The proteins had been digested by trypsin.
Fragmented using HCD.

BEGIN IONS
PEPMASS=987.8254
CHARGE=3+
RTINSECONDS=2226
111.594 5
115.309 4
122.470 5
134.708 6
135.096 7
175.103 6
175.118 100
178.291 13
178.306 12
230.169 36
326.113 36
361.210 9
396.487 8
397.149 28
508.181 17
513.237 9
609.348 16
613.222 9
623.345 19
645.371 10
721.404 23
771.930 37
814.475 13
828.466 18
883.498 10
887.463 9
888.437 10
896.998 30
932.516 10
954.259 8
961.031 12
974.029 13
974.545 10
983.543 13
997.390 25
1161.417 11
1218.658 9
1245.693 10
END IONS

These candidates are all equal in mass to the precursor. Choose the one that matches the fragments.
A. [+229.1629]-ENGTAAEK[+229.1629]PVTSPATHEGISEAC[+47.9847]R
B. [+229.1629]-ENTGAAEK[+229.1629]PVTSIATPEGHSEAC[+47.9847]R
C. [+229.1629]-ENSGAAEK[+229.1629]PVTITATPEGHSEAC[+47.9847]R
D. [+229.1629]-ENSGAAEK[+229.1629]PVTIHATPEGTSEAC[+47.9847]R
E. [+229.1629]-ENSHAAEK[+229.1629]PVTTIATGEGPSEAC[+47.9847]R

Answer: D ([+229.1629]-ENSGAAEK[+229.1629]PVTIHATPEGTSEAC[+47.9847]R).

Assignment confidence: high
Assigned peaks: 175.118 = y1, 230.169 = intact tag, 326.113 = y2, 397.149 = y3, 508.181 = y4-H2O, 613.222 = y5, 623.345 = b8^2+, 721.404 = b10^2+, 771.930 = b11^2+, 828.466 = b12^2+, 888.437 = b7, 896.998 = b13^2+, 932.516 = b14^2+, 974.029 = b15-H2O^2+, 997.390 = y9, 1218.658 = b20^2+, 1245.693 = b8